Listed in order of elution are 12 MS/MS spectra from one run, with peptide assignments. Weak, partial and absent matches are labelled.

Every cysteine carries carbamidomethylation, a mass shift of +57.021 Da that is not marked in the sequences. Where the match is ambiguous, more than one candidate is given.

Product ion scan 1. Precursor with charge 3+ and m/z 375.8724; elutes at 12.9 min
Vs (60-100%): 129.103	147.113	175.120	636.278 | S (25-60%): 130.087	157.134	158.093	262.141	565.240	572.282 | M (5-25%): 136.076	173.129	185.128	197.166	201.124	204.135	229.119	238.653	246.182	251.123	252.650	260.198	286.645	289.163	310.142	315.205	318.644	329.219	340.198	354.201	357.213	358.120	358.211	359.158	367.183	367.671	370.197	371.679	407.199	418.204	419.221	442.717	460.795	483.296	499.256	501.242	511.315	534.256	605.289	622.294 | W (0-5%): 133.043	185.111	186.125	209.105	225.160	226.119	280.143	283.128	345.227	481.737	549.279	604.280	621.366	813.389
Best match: KLAAHADSQGK
Est. probability: 99%
Lower-ranked matches: none in contention
Labelled peaks:
mz,ion
147.113,y1 +K
204.135,y2 +G
419.221,y4 +SQ
534.256,y5 +D
605.289,y6 +A
371.679,y7(2+) +H
813.389,y8 +A
407.199,y8(2+)
442.717,y9(2+) +A
499.256,y10(2+) +L
354.201,b7(2+)
129.103,y1-H2O
130.087,y1-NH3
186.125,y2-H2O
225.160,b2-NH3
252.650,b5-NH3(2+)
481.737,b10-NH3(2+)
370.197,p-NH3(3+)
280.143,AAH internal

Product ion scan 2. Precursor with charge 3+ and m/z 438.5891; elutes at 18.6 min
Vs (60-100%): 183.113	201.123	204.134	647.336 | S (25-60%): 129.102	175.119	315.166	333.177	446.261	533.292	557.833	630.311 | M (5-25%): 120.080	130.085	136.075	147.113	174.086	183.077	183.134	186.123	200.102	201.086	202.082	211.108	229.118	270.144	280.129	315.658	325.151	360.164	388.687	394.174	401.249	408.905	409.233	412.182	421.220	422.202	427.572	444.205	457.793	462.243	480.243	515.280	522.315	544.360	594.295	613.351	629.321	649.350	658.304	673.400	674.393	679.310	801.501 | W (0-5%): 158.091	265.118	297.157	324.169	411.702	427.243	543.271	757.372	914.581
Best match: AQAEIKELQRK
Est. probability: 90%
Lower-ranked matches: none in contention
Labelled peaks:
mz,ion
147.113,y1 +K
544.360,y4 +LQR
673.400,y5 +E
801.501,y6 +K
401.249,y6(2+)
914.581,y7 +I
457.793,y7(2+)
522.315,y8(2+) +E
557.833,y9(2+) +A
200.102,b2 +AQ
129.102,y1-H2O
130.085,y1-NH3
613.351,y10-NH3(2+)
183.077,b2-NH3

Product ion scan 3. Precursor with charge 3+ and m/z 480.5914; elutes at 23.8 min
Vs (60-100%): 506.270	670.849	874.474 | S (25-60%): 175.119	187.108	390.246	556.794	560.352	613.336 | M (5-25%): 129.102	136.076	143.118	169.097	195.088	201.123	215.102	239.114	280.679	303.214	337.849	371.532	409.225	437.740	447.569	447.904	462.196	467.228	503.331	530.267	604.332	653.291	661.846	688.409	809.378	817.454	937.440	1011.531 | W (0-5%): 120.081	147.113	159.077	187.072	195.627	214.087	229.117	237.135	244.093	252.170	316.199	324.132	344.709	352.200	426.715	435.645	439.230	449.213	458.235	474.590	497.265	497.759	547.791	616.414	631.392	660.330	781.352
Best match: VDLTHGEGAGLSKR
Est. probability: 99%
Lower-ranked matches: none in contention
Labelled peaks:
mz,ion
175.119,y1 +R
303.214,y2 +K
390.246,y3 +S
195.627,y3(2+)
503.331,y4 +L
252.170,y4(2+)
560.352,y5 +G
280.679,y5(2+)
631.392,y6 +A
316.199,y6(2+)
688.409,y7 +G
344.709,y7(2+)
817.454,y8 +E
409.225,y8(2+)
874.474,y9 +G
437.740,y9(2+)
1011.531,y10 +H
506.270,y10(2+)
556.794,y11(2+) +T
371.532,y11(3+)
613.336,y12(2+) +L
670.849,y13(2+) +D
447.569,y13(3+)
215.102,b2 +VD
809.378,b8
937.440,b10 +AG
497.265,y10-H2O(2+)
497.759,y10-NH3(2+)
547.791,y11-H2O(2+)
604.332,y12-H2O(2+)
661.846,y13-H2O(2+)
187.108,a2
474.590,p-H2O(3+)
159.077,GE-CO internal
187.072,GE internal
195.088,HG internal
201.123,LS internal
229.117,DL internal
239.114,TH internal
244.093,GEG internal
324.132,HGE internal
352.200,LTH internal
467.228,DLTH internal
447.904,y13(3+) iso1

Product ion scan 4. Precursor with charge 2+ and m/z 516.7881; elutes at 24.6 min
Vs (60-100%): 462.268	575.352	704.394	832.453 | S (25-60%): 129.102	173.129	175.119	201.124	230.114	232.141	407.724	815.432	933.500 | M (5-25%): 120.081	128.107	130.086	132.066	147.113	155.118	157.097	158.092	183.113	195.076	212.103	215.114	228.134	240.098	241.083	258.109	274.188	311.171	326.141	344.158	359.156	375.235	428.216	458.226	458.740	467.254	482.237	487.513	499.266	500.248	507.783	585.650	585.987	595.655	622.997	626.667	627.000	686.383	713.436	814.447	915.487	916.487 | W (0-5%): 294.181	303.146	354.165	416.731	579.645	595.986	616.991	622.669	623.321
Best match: VTQELSTVR
Est. probability: 99%
Lower-ranked matches: none in contention
Labelled peaks:
mz,ion
175.119,y1 +R
274.188,y2 +V
375.235,y3 +T
462.268,y4 +S
575.352,y5 +L
704.394,y6 +E
832.453,y7 +Q
416.731,y7(2+)
933.500,y8 +T
467.254,y8(2+)
201.124,b2 +VT
458.226,b4 +QE
158.092,y1-NH3
686.383,y6-H2O
814.447,y7-H2O
815.432,y7-NH3
407.724,y7-H2O(2+)
915.487,y8-H2O
458.740,y8-NH3(2+)
183.113,b2-H2O
311.171,b3-H2O
173.129,a2
507.783,p-H2O(2+)
212.103,TQ-H2O internal
230.114,TQ internal
240.098,QE-H2O internal
258.109,QE internal
359.156,TQE internal
916.487,y8-H2O iso1

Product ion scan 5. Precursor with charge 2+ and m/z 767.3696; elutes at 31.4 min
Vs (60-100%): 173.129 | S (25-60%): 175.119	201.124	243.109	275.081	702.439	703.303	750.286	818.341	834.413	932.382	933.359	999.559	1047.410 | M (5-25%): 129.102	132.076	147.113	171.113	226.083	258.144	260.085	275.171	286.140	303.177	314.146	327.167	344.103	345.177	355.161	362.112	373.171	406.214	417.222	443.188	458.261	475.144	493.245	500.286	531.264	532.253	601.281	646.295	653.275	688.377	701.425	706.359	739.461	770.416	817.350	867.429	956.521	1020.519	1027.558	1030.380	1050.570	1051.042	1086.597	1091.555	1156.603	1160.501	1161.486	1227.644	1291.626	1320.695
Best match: NQAEASVGAGEVVM(ox)R
Est. probability: 90%
Lower-ranked matches: none in contention
Labelled peaks:
mz,ion
175.119,y1 +R
706.359,y6
834.413,y8 +GA
1020.519,y10 +SV
1091.555,y11 +A
1291.626,y13 +AE
243.109,b2 +NQ
314.146,b3 +A
443.188,b4 +E
770.416,y8-CH4SO
956.521,y10-CH4SO
1027.558,y11-CH4SO
1156.603,y12-CH4SO
226.083,b2-NH3
Apparently also in the isolation window: TVTDNKAHISFSPTLEQQRK/3 at m/z 767.40, with y1 147.113, b2 201.124, y5 688.377, b8 867.429, y8 999.559, y9 1086.597, y11 1320.695

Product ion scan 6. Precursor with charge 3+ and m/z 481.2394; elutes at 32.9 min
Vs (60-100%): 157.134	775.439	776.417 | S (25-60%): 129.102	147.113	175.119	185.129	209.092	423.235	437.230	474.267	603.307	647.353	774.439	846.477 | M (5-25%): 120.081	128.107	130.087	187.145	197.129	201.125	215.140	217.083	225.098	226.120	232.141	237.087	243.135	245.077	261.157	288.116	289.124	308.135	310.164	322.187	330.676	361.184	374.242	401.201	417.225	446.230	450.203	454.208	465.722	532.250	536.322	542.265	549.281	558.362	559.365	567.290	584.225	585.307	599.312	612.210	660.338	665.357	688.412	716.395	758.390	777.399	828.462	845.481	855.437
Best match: SGTLDASHLEHFK
Est. probability: 60%
Lower-ranked matches: none in contention
Labelled peaks:
mz,ion
147.113,y1 +K
542.265,y9(2+)
129.102,y1-H2O
130.087,y1-NH3
120.081,imm. F
Apparently also in the isolation window: IASEALLNK/2 at m/z 479.78, with b2 185.129, y2 261.157, y3 374.242, b4 401.201, y5 558.362, y7 774.439

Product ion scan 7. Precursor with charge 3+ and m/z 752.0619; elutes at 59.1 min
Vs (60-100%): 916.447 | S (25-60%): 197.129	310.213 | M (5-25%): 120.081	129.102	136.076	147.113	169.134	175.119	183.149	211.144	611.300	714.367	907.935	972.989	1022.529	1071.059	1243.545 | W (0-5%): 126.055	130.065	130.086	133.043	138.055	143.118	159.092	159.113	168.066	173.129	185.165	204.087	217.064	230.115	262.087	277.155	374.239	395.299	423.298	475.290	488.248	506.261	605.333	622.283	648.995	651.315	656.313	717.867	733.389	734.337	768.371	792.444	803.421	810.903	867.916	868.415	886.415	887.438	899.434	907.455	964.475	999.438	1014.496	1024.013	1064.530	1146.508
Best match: IPVIPNGEVRDQLQHYGYR
Est. probability: 99%
Lower-ranked matches: none in contention
Labelled peaks:
mz,ion
175.119,y1 +R
1064.530,y8
717.867,y11(2+) +VRD
810.903,y13(2+) +GE
867.916,y14(2+) +N
916.447,y15(2+) +P
972.989,y16(2+) +I
648.995,y16(3+)
1022.529,y17(2+) +V
1071.059,y18(2+) +P
714.367,y18(3+)
211.144,b2 +IP
310.213,b3 +V
423.298,b4 +I
907.935,y15-NH3(2+)
964.475,y16-NH3(2+)
183.149,a2
169.134,PV-CO internal
197.129,PV internal
136.076,imm. Y
868.415,y14(2+) iso1

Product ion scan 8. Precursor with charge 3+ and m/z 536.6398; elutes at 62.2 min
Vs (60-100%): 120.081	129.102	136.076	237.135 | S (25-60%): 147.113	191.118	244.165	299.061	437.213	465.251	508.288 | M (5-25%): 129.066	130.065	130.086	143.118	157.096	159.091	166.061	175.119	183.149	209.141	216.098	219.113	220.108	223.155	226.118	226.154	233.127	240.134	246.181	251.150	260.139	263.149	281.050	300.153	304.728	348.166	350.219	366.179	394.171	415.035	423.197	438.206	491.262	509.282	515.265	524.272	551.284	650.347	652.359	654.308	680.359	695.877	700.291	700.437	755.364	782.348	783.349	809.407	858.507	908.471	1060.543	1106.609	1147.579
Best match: YPLKVVVEGVYDVK
Est. probability: 99%
Lower-ranked matches: none in contention
Labelled peaks:
mz,ion
147.113,y1 +K
246.181,y2 +V
524.272,y4 +YD
680.359,y6 +GV
809.407,y7 +E
908.471,y8 +V
1106.609,y10 +VV
700.437,b6
129.102,y1-H2O
130.086,y1-NH3
233.127,a2
136.076,imm. Y

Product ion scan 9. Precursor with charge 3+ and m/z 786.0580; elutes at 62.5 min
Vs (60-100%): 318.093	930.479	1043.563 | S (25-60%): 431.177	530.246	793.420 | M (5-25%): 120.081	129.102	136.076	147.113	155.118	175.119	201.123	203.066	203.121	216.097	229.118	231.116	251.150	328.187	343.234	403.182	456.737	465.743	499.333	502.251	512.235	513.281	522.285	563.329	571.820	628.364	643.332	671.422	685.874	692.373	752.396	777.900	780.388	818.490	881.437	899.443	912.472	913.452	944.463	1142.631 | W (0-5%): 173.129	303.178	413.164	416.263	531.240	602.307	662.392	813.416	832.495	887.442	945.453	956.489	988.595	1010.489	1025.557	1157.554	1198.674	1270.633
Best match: unassigned

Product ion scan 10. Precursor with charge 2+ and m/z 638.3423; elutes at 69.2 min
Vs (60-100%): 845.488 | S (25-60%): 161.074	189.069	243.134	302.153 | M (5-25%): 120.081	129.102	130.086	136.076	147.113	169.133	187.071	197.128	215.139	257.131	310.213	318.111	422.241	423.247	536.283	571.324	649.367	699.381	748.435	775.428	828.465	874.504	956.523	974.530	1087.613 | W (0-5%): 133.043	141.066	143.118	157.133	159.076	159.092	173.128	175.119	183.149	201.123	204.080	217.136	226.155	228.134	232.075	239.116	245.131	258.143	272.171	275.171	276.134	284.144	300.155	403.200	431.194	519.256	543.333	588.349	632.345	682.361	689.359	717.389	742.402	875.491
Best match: GMLEPVINFQK
Est. probability: 99%
Lower-ranked matches: none in contention
Labelled peaks:
mz,ion
147.113,y1 +K
275.171,y2 +Q
422.241,y3 +F
536.283,y4 +N
649.367,y5 +I
748.435,y6 +V
845.488,y7 +P
423.247,y7(2+)
974.530,y8 +E
1087.613,y9 +L
189.069,b2 +GM
302.153,b3 +L
431.194,b4 +E
129.102,y1-H2O
130.086,y1-NH3
258.143,y2-NH3
519.256,y4-NH3
632.345,y5-NH3
828.465,y7-NH3
956.523,y8-H2O
284.144,b3-H2O
161.074,a2
403.200,a4
169.133,PV-CO internal
197.128,PV internal
215.139,LE-CO internal
217.136,ML-CO internal
228.134,IN internal
243.134,LE internal
245.131,ML internal
276.134,FQ internal
310.213,PVI internal
571.324,PVINF internal
699.381,PVINFQ internal
120.081,imm. F

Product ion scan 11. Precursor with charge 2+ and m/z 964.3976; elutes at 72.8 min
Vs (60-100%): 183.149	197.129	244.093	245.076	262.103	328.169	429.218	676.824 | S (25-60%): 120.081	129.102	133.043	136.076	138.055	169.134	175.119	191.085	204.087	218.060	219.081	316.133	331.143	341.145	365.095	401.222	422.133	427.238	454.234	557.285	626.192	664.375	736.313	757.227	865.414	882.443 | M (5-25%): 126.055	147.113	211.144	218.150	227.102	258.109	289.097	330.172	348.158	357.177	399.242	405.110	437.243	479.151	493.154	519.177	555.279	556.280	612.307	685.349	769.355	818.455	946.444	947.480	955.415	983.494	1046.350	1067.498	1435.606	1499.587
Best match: M(ox)APLPENITSTMM(ox)GCQD
Est. probability: 95%
Lower-ranked matches: none in contention
Labelled peaks:
mz,ion
262.103,y2 +QD
422.133,y3 +C
479.151,y4 +G
626.192,y5 +M(ox)
757.227,y6 +M
1046.350,y9 +TST
1499.587,y13
219.081,b2 +M(ox)A
316.133,b3 +P
429.218,b4 +L
769.355,b7 +PEN
882.443,b8 +I
983.494,b9 +T
244.093,y2-H2O
245.076,y2-NH3
405.110,y3-NH3
865.414,b8-NH3
191.085,a2
401.222,a4
341.145,PEN internal
357.177,ENI internal
365.095,M(ox)GC internal
437.243,PLPE internal
493.154,M(ox)GCQ internal
555.279,PENIT internal
133.043,imm. C(cam)

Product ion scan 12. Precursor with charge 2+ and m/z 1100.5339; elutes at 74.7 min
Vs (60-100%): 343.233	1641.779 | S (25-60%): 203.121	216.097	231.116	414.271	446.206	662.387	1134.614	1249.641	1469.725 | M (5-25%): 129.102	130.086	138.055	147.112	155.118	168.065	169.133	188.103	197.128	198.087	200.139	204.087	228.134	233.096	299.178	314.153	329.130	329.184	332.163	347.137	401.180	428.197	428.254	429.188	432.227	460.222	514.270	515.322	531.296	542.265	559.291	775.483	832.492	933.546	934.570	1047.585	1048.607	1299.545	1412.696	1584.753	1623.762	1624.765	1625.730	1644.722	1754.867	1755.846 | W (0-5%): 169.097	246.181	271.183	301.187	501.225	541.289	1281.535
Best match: VMTNIGDGYDSNTGIFTAPVK
Est. probability: 99%
Lower-ranked matches: none in contention
Labelled peaks:
mz,ion
147.112,y1 +K
246.181,y2 +V
343.233,y3 +P
414.271,y4 +A
515.322,y5 +T
662.387,y6 +F
832.492,y8 +GI
933.546,y9 +T
1047.585,y10 +N
1134.614,y11 +S
1249.641,y12 +D
1412.696,y13 +Y
1469.725,y14 +G
1584.753,y15 +D
1641.779,y16 +G
1754.867,y17 +I
231.116,b2 +VM
332.163,b3 +T
446.206,b4 +N
559.291,b5 +I
129.102,y1-H2O
130.086,y1-NH3
1623.762,y16-H2O
314.153,b3-H2O
428.197,b4-H2O
542.265,b5-NH3
203.121,a2
531.296,a5
169.097,AP internal
169.133,PV-CO internal
188.103,TN-CO internal
197.128,PV internal
198.087,TN-H2O internal
200.139,NI-CO internal
216.097,TN internal
228.134,NI internal
233.096,MT internal
329.130,MTN-H2O internal
329.184,TNI internal
347.137,MTN internal
460.222,MTNI internal
1624.765,y16-H2O iso1

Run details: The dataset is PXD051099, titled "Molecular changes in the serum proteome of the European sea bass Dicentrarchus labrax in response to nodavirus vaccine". Organism: Dicentrarchus labrax. Sample details: material: blood serum. Protein digestion was performed with trypsin. Instrument for these spectra: Orbitrap Exploris 480.